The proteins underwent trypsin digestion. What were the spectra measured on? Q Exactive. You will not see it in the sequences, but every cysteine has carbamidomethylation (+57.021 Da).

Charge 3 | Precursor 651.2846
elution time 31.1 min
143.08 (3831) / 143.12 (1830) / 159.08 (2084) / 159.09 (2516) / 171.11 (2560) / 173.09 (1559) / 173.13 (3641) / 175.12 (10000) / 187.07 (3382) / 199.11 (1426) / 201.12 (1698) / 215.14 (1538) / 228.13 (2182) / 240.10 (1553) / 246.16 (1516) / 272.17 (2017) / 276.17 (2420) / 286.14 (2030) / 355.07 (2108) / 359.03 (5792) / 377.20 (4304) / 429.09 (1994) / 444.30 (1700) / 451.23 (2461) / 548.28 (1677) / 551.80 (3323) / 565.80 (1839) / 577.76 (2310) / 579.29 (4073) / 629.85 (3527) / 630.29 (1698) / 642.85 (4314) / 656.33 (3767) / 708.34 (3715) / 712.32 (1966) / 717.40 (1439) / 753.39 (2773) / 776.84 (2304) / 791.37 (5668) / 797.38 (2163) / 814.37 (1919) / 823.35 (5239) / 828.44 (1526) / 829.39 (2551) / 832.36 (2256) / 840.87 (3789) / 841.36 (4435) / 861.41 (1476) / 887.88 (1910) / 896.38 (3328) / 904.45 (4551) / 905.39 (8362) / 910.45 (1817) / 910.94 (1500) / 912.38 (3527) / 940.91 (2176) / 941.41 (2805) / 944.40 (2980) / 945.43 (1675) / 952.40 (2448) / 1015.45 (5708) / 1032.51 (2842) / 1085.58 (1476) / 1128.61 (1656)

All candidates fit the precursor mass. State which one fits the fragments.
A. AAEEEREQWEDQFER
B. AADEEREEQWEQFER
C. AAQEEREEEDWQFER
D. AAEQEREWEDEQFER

Final answer: D, AAEQEREWEDEQFER.

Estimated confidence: secure, 99%
Fragment matches: {"143.08": "b2", "159.09": "Imm-W", "175.12": "y1", "451.23": "y3", "579.29": "y4", "708.34": "y5", "712.32": "y10^2+", "776.84": "y11^2+", "814.37": "b7", "823.35": "y6", "832.36": "y12-NH3^2+", "840.87": "y12^2+", "841.36": "y12^2+ M+1", "896.38": "y13-H2O^2+", "905.39": "y13^2+", "940.91": "y14^2+", "952.40": "y7"}
Apparently also in the isolation window: DAVADAQYEYR (2+, m/z 650.79): b2 187.07, b3 286.14, y4 630.29, y6 829.39, y8 1015.45